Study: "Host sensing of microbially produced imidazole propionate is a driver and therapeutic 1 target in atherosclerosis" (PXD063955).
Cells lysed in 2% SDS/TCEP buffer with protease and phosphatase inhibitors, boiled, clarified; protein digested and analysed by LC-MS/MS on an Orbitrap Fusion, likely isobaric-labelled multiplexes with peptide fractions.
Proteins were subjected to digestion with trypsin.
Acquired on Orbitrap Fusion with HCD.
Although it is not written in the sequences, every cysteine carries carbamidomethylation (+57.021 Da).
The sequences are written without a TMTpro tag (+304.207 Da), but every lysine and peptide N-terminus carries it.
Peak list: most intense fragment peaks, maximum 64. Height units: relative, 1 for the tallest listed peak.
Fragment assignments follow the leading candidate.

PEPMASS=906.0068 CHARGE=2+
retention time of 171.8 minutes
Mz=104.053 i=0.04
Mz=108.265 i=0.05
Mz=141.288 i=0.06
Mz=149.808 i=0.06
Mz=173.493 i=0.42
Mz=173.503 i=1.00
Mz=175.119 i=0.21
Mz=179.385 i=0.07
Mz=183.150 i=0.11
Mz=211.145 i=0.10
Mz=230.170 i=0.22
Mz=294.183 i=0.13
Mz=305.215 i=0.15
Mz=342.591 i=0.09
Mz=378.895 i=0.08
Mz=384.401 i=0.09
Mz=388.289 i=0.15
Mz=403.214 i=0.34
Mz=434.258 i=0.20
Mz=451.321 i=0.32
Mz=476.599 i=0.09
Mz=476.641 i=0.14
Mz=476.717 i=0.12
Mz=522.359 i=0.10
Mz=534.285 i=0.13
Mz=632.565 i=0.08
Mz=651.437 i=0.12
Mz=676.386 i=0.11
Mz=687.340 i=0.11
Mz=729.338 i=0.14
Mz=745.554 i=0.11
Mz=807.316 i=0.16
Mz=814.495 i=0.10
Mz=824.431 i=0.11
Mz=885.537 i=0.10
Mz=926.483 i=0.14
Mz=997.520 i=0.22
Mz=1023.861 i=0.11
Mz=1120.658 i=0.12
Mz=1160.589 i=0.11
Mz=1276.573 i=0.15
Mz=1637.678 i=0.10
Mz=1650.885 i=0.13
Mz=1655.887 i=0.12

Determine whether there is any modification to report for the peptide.
No, none.

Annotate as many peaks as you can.
| m/z | ion |
|---|---|
| 451.321 | y1 |
| 651.437 | y3 |
| 814.495 | y4 |
| 885.537 | y5 |
| 434.258 | b1 |
| 676.386 | b3 |
| 926.483 | b5 |
| 997.520 | b6 |
| 1160.589 | b7 |
| 305.215 | tag ion |

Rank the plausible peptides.
ELESYAYSLK
P(correct): 99%
Lower-ranked matches: none

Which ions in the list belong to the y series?
y1, y3, y4 and y5.

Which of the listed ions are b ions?
b1, b3, b5, b6 and b7.

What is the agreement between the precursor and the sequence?
The theoretical value, m/z 906.0078, yields a relative error of -1.1 ppm.